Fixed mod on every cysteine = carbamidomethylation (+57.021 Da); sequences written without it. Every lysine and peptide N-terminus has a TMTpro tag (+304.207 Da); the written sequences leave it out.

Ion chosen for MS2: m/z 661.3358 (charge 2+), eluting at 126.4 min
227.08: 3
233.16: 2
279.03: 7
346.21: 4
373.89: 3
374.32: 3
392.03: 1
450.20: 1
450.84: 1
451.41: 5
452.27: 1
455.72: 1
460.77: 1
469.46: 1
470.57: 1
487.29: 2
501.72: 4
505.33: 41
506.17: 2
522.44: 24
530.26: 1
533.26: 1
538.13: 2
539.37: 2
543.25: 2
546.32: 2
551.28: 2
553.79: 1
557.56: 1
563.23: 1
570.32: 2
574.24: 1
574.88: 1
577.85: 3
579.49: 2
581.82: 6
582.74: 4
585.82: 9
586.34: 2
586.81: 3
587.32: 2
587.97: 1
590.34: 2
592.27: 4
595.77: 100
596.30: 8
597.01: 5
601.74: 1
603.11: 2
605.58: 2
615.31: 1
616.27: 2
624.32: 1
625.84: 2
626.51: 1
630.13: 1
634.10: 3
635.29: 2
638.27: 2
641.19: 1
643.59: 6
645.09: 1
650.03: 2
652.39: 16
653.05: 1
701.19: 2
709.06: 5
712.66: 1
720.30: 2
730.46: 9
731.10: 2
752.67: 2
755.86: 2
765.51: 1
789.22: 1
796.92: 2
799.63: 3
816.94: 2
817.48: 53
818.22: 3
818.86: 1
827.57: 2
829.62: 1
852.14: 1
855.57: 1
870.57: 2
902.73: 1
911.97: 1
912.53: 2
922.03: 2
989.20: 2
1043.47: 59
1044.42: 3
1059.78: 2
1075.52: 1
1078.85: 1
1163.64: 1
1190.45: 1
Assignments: y2 279.03, y4 505.33, y5 592.27, y7 870.57, b3 730.46, b4 817.48, b6 1043.47, precursor-H2O++ 652.39, y4 13C 506.17, b6 13C 1044.42
Top candidate: FDYSPEFL, probability 0.99
Chemical formula: C58[13C]7H89N9[15N]2O18 | Calculated mass: 1320.6563 Da | Share of listed intensity explained: 39% | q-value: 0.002 | Order not shown by the fragments: D2-Y3, P5-E6, F7-L8

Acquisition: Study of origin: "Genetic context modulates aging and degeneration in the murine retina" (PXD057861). Organism: Mus musculus. Proteomics part of a multi-omics study of retinal aging across nine genetically diverse mouse strains (C57BL/6J, 129S1/SvImJ, NZO/HlLtJ, WSB/EiJ, CAST/EiJ, PWK/PhJ, NOD/ShiLtJ, A/J, BALB/cJ) at 4, 12 and 18+ months in both sexes. Retinal samples were randomized into TMTpro 16-plex multiplexes with a pooled carrier channel, so each run mixes strains and ages. Experimental condition: material: retina; mixed conditions: nine mouse strains at 4, 12 and 18 months, both sexes, plus pooled carrier channel. Protease: trypsin. The instrument was Orbitrap Eclipse, and the fragmentation method was CID. Fragment masses are of low resolution, good to about 0.5 m/z.